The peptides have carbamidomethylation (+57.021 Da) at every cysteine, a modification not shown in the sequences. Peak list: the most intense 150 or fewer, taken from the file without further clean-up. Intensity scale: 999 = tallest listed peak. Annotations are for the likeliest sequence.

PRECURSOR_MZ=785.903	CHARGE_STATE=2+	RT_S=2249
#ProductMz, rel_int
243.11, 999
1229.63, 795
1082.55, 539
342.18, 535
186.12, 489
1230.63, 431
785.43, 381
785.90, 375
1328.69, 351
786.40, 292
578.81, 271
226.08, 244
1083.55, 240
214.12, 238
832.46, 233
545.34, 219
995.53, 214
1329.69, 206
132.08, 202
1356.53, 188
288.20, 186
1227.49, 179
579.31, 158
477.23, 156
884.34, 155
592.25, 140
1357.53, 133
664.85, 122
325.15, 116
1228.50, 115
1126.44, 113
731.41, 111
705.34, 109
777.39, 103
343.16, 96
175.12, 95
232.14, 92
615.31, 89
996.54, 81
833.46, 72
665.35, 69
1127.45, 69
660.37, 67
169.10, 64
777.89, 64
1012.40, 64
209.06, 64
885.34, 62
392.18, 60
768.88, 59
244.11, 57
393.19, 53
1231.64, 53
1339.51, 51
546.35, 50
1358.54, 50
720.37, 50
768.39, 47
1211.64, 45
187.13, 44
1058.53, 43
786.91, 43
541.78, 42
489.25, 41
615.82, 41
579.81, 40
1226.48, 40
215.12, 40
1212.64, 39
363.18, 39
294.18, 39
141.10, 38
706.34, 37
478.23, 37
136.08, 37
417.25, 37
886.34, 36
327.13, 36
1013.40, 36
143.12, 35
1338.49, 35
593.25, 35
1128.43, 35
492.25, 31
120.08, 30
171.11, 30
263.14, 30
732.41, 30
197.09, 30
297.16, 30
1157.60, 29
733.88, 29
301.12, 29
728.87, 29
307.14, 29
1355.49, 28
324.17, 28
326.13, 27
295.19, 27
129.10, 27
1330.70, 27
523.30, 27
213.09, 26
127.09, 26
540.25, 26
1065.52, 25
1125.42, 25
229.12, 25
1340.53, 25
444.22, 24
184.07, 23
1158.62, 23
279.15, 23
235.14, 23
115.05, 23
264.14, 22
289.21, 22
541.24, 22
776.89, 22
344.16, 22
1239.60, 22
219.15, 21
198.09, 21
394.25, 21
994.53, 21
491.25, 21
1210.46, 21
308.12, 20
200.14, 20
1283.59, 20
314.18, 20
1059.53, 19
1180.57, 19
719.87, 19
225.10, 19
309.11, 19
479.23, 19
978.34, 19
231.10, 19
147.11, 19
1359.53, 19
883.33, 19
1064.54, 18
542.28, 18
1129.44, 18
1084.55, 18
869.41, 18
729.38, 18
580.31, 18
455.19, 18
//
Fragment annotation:
y1+ +R: 175.12
y2+ +I: 288.20
y3+ +E: 417.25
y4+ +K: 545.34
y5+ +N(+0.98): 660.37
y6+ +A: 731.41
y7+ +T: 832.46
y8+ +Y: 995.53
y9+ +S: 1082.55
y9++: 541.78
y10+ +F: 1229.63
y10++: 615.31
y11+ +V: 1328.69
y11++: 664.85
y12++ +Q: 728.87
b2+ +NQ: 243.11
b3+ +V: 342.18
b4+ +F: 489.25
b11+: 1283.59
y9-H2O+: 1064.54
y9-NH3+: 1065.52
y12-H2O++: 719.87
y12-NH3++: 720.37
b2-H2O+: 225.10
b2-NH3+: 226.08
b3-H2O+: 324.17
b3-NH3+: 325.15
a2+: 215.12
a3+: 314.18
precursor-H2O++: 776.89
precursor-NH3++: 777.39
precursor++: 785.90
imm F: 120.08
imm Y: 136.08
b2+ isotope: 244.11
y2+ isotope: 289.21
y9++ isotope: 542.28
y4+ isotope: 546.35
y10++ isotope: 615.82
y11++ isotope: 665.35
y12++ isotope: 729.38
y6+ isotope: 732.41
precursor++ isotope: 786.40
precursor++ 2nd isotope: 786.91
y7+ isotope: 833.46
y8+ isotope: 996.54
y9+ isotope: 1083.55
y9+ 2nd isotope: 1084.55
y10+ isotope: 1230.63
y10+ 2nd isotope: 1231.64
y11+ isotope: 1329.69
y11+ 2nd isotope: 1330.70
Proposed sequence: NQVFSYTAN(+0.98)KEIR
Est. probability: 0.99
Mods: deamidation on N9 | Theoretical neutral mass: 1569.7787 Da | Backbone bonds with an ion: 12 of 12 | Protein's organism: Homo sapiens | Observed mass: 1569.791 Da | Order not fixed by the main ion series: none

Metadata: Derived from Homo sapiens. Acquired with HCD fragmentation.